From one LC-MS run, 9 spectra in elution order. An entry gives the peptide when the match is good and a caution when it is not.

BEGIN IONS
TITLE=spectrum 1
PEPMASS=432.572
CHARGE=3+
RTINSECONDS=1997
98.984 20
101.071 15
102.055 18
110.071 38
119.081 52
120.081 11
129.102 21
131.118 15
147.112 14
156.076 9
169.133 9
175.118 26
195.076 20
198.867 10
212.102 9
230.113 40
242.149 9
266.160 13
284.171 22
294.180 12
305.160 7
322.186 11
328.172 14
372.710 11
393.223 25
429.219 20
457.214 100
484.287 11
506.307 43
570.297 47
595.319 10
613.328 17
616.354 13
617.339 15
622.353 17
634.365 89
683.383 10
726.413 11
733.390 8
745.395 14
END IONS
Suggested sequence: [Carbamidomethyl]-RNELLESLHK [more likely than not, 75%]; none of these [less likely, 25%]
Peak identities:
147.11	y1
284.17	y2
484.29	y4
613.33	y5
726.41	y6
328.17	b2
457.21	b3
570.30	b4
683.38	b5
129.10	y1-H2O
266.16	y2-H2O
595.32	y5-H2O
156.08	b2-NH3(2+)
429.22	a3
102.06	imm(E)
110.07	imm(H)

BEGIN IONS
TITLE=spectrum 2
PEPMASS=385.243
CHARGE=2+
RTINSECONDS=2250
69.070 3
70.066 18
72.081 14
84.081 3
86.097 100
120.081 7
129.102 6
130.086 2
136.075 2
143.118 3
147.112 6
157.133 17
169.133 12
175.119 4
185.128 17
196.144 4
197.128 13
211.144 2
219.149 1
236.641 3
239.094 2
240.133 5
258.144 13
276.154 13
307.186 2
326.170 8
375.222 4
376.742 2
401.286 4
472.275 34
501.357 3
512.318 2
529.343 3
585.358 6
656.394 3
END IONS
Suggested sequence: LAIPVEK [almost certain, 99%]
Formula: C36H64N8O10
Calculated monoisotopic mass: 768.4745 Da
Specificity: one end was not made by the enzyme
Order taken from the database: none
Peak identities:
147.11	y1
276.15	y2
375.22	y3
472.28	y4
236.64	y4(2+)
585.36	y5
656.39	y6
185.13	b2
129.10	y1-H2O
130.09	y1-NH3
258.14	y2-H2O
157.13	a2
169.13	internal PV-CO
197.13	internal PV
211.14	internal IP
326.17	internal PVE
70.07	imm(P)
72.08	imm(V)
84.08	imm(K-NH3)
86.10	imm(L/I)

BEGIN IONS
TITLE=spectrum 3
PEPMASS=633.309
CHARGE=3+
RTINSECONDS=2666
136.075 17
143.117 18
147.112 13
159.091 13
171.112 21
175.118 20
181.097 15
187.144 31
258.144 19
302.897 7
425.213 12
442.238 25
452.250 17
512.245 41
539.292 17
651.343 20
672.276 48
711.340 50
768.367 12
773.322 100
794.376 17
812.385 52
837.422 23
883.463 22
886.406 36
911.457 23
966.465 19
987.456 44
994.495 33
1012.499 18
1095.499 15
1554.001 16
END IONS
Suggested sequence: [Carbamidomethyl]-DLRPGDTVTITC[Carbamidomethyl]SSYR [about even, 40%]; none of these [about even, 60%]
Peak identities:
175.12	y1
425.21	y3
512.25	y4
672.28	y5
773.32	y6
886.41	y7
987.46	y8
442.24	b3
539.29	b4
711.34	b6
812.39	b7
911.46	b8
1012.50	b9
794.38	b7-H2O
994.50	b9-H2O
258.14	a2
883.46	a8
136.08	imm(Y)

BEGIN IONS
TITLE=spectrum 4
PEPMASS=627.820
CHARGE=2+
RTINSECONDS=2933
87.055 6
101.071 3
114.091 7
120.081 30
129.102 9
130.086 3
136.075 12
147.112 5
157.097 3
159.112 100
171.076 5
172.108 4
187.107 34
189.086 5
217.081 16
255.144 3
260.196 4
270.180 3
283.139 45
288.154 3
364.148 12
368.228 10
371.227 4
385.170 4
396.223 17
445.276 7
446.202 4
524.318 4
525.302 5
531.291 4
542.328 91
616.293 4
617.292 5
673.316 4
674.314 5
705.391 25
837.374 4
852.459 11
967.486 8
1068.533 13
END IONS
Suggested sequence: SVTDFYPGQIK [almost certain, 99%]
Formula: C58H87N13O18
Calculated monoisotopic mass: 1253.6292 Da
Specificity: one end was not made by the enzyme
Order taken from the database: S1-V2, G8-Q9
Peak identities:
147.11	y1
260.20	y2
445.28	y4
542.33	y5
705.39	y6
852.46	y7
967.49	y8
1068.53	y9
187.11	b2
288.15	b3
129.10	y1-H2O
130.09	y1-NH3
371.23	y3-NH3
525.30	y5-NH3
385.17	b4-H2O
159.11	a2
189.09	internal TD-CO
217.08	internal TD
283.14	internal PGQ
364.15	internal TDF
396.22	internal PGQI
446.20	internal YPGQ
101.07	imm(Q)
120.08	imm(F)
136.08	imm(Y)

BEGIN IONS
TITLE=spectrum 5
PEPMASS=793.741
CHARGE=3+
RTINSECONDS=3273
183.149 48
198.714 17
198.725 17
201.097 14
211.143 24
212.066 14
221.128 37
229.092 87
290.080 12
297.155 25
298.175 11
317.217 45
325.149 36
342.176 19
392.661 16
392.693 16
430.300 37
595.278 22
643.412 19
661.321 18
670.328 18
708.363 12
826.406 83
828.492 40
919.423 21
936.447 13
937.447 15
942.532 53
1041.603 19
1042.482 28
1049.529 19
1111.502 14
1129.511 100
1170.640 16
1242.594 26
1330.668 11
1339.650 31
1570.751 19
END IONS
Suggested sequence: [Carbamidomethyl]-NGLLTEHNIC[Carbamidomethyl]EVNGQNVIGLK [about even, 55%]; none of these [about even, 45%]
Peak identities:
317.22	y3
430.30	y4
643.41	y6
828.49	y8
942.53	y9
1041.60	y10
1170.64	y11
1330.67	y12
229.09	b2
342.18	b3
936.45	b8
1049.53	b9
212.07	b2-NH3
325.15	b3-NH3
919.42	b8-NH3
201.10	a2
290.08	internal C[Carbamidomethyl]E
937.45	b8 M+1

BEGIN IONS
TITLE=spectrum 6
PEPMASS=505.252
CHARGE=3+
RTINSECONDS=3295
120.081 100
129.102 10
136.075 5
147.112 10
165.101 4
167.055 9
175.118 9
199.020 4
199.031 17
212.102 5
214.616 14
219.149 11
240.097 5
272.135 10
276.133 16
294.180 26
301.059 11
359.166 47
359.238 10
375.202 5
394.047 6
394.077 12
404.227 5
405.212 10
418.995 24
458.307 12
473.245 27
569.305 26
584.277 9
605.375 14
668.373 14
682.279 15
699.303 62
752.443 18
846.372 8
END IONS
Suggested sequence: RDSPQDFVFQFK [almost certain, 99%]
Formula: C70H100N18O20
Calculated monoisotopic mass: 1512.7361 Da
Specificity: one end was not made by the enzyme
Order taken from the database: R1-D2, P4-Q5, F9-Q10
Peak identities:
147.11	y1
294.18	y2
569.31	y4
668.37	y5
272.14	b2
359.17	b3
584.28	b5
699.30	b6
846.37	b7
129.10	y1-H2O
404.23	y3-H2O
405.21	y3-NH3
682.28	b6-NH3
276.13	internal FQ
375.20	internal VFQ
120.08	imm(F)

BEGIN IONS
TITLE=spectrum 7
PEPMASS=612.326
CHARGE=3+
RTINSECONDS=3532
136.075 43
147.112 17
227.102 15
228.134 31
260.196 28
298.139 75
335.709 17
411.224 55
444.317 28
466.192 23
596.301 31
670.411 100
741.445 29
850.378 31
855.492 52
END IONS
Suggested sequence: QFGYNTGVINAPEAIIK [highly likely, 90%]
Formula: C84H131N21O25
Calculated monoisotopic mass: 1833.9625 Da
Specificity: one end was not made by the enzyme
Order taken from the database: Q1-I9, P12-E13, A14-I15
Peak identities:
147.11	y1
260.20	y2
444.32	y4
670.41	y6
335.71	y6(2+)
741.45	y7
855.49	y8
850.38	b8-NH3
227.10	internal PE
228.13	internal IN
298.14	internal APE
411.22	internal PEAI
136.08	imm(Y)

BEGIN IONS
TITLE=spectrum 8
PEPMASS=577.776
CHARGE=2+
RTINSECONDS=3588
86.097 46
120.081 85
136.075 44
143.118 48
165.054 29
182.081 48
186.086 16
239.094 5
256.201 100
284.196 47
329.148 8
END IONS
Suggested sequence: ANINVENAFY [more likely than not, 80%]; none of these [less likely, 20%]
Peak identities:
182.08	y1
329.15	y2
186.09	b2
86.10	imm(L/I)
120.08	imm(F)
136.08	imm(Y)

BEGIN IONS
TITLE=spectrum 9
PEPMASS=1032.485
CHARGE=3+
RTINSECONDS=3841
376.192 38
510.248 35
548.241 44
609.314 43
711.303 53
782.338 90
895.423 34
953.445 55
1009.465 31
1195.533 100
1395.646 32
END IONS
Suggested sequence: AHMGIVSQEPILFDC[Carbamidomethyl]SIGENIAYGDNSR with an M+2 precursor [highly likely, 90%]
Formula: C132H205N37O45S2
Calculated monoisotopic mass: 3092.4332 Da
Order taken from the database: A1-I5, S7-E9, P10-C15, S16-I17, G18-E19, G24-D25, N26-R28
Peak identities:
376.19	y3
548.24	y5
711.30	y6
782.34	y7
895.42	y8
1009.47	y9
1195.53	y11
1395.65	y13
510.25	b5
609.31	b6
953.45	b9

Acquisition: This one is from Bos taurus. Sample conditions: strain: TBL20 (BL20 infected with Theileria annulata Hissar); material: extracellular vesicles from culture supernatant; treatment: Theileria annulata infection; time: 12 hours conditioning; medium: RPMI with 20% EV-depleted fetal calf serum; extract: ultracentrifugation EV pellet, tryptic digest. Protease for the digest: trypsin. The instrument used was Q Exactive.